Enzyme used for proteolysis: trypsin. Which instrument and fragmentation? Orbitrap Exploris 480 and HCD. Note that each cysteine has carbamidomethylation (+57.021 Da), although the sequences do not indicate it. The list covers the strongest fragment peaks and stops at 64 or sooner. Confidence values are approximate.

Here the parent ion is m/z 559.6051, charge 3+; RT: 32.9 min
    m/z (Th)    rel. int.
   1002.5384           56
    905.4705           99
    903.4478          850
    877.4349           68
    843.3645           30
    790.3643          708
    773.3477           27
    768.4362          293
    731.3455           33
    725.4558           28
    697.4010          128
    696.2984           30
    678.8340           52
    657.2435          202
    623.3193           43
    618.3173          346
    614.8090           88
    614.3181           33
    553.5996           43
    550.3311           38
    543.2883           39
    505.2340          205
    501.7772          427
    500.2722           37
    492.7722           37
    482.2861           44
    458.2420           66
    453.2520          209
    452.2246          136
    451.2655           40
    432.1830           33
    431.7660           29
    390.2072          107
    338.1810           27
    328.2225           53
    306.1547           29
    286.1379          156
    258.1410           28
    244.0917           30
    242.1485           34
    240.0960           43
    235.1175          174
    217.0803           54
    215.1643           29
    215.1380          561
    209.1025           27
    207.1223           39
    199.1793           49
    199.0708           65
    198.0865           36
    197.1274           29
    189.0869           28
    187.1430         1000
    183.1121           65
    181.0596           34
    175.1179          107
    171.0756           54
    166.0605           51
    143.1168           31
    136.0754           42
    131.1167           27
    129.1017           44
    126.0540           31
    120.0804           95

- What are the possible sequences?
  1. QSSEQDPHAFVYIR (confidence 0.99)

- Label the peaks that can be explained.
  175.1179 -> y1, 451.2655 -> y3, 550.3311 -> y4, 697.4010 -> y5, 768.4362 -> y6, 453.2520 -> y7++, 1002.5384 -> y8, 501.7772 -> y8++, 623.3193 -> y10++, 614.3181 -> y10-H2O++, 614.8090 -> y10-NH3++, 678.8340 -> y11-H2O++, 198.0865 -> b2-H2O, 199.0708 -> b2-NH3, 657.2435 -> b6-H2O, 553.5996 -> precursor-H2O+++, 306.1547 -> int. PHA, 120.0804 -> imm. F, 136.0754 -> imm. Y

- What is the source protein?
  Vitellogenin-6 (vit-6, P18948), residues 791 to 804.

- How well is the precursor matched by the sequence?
  -1.2 ppm, based on a calculated m/z of 559.6058.